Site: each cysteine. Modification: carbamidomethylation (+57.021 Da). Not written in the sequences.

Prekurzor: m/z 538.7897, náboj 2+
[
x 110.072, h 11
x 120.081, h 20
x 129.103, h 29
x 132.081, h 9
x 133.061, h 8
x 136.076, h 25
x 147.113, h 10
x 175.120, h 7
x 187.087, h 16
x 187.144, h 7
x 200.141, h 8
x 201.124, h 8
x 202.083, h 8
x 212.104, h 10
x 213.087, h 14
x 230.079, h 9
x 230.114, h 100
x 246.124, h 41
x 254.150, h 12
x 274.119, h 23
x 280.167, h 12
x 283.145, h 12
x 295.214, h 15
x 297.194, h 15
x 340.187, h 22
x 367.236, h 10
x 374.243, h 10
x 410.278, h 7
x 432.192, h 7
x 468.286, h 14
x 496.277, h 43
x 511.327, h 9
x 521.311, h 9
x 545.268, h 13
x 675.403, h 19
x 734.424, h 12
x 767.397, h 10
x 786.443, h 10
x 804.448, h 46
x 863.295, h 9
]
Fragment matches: 120.081 [immonium F] | 129.103 [y1-H2O] | 147.113 [y1] | 202.083 [a2] | 230.079 [b2] | 734.424 [y7]
What it could be:
#1 NDLGFGIVNK [60%]
Observed mass: 1075.565 Da

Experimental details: The sample is from Danio rerio. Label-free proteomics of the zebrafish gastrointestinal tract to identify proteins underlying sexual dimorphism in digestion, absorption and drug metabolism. Sample conditions: material: gastrointestinal tract. The protease here was trypsin. The instrument was Q Exactive HF, and the fragmentation method was HCD.